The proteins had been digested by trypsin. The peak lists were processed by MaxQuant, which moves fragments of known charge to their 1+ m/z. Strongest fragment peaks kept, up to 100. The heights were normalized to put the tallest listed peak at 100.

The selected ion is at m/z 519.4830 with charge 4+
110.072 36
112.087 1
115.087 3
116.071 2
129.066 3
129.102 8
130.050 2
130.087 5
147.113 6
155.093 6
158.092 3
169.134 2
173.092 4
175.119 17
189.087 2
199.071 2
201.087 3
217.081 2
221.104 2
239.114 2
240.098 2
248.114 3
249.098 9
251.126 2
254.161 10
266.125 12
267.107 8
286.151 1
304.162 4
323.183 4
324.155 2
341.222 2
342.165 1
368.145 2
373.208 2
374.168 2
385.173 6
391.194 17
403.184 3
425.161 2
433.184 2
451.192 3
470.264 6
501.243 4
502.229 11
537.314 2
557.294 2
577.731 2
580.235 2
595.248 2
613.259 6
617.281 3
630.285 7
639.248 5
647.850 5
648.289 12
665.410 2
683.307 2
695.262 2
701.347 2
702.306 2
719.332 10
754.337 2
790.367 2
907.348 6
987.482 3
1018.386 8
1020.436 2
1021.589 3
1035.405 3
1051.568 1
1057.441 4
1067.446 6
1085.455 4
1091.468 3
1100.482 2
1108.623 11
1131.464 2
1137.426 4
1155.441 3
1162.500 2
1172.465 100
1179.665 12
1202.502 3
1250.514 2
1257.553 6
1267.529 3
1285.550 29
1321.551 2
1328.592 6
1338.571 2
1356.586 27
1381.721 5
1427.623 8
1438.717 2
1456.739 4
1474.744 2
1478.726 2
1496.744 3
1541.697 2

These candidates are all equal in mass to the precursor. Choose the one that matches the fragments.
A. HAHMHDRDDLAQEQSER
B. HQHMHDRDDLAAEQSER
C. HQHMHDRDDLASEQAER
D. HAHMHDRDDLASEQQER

B, that is, HQHMHDRDDLAAEQSER.

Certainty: 99%
Fragment matches:
immonium H 110.07
immonium R-NH3 112.09
y1-NH3 158.09
int AE-CO 173.09
y1 175.12
int SE-CO 189.09
int SE-H2O 199.07
int AE 201.09
int SE 217.08
b2-H2O 248.11
b2-NH3 249.10
y4-H2O++ 251.13
b2 266.13
y2-H2O 286.15
y2 304.16
y3-NH3 374.17
b3-H2O 385.17
y3 391.19
b3 403.18
y4-H2O 501.24
y4-NH3 502.23
b9-H2O++ 577.73
y5-H2O 630.29
y5 648.29
y6-NH3 702.31
y6 719.33
y7 790.37
b8 1057.44
b9-NH3 1155.44
b9 1172.47
a10 1257.55
b10-H2O 1267.53
b10 1285.55
a11 1328.59
b11-H2O 1338.57
b11 1356.59
b12 1427.62
y13 1541.70